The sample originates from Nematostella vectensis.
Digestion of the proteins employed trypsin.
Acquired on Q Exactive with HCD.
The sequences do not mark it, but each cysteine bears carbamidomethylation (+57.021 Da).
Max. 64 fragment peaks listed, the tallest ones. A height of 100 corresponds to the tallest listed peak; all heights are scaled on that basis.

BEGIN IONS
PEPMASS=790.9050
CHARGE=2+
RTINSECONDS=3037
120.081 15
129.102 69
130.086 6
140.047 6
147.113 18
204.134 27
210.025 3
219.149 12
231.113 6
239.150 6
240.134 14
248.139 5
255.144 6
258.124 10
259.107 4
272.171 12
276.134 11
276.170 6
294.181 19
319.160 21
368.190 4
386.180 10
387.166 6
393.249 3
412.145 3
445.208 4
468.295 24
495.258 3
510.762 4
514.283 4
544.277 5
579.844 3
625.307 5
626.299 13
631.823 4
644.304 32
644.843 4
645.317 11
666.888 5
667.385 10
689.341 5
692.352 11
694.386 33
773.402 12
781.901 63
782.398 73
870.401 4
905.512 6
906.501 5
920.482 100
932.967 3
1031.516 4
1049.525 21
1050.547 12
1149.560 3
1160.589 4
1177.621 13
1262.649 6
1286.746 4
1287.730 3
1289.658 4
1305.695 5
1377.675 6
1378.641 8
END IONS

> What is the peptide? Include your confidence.
KYREDITNELN[+0.9840]GK - good, 90%

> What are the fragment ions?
{"129.102": "y1-H2O", "130.086": "y1-NH3", "147.113": "y1", "204.134": "y2", "319.160": "y3", "510.762": "b8++", "631.823": "b10++", "645.317": "y11++", "689.341": "b11++", "692.352": "b5", "781.901": "precursor-H2O++", "782.398": "precursor-NH3++", "1149.560": "b9", "1262.649": "b10", "1289.658": "y11", "1377.675": "b11"}

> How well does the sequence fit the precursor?
Calculated m/z 790.8994 implies an error of +7.1 ppm.

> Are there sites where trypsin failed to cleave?
2, C-terminal to K1 and R3.

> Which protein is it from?
14-3-3 domain-containing protein (NEMVEDRAFT_v1g165473, A7S252), residues 87 to 99.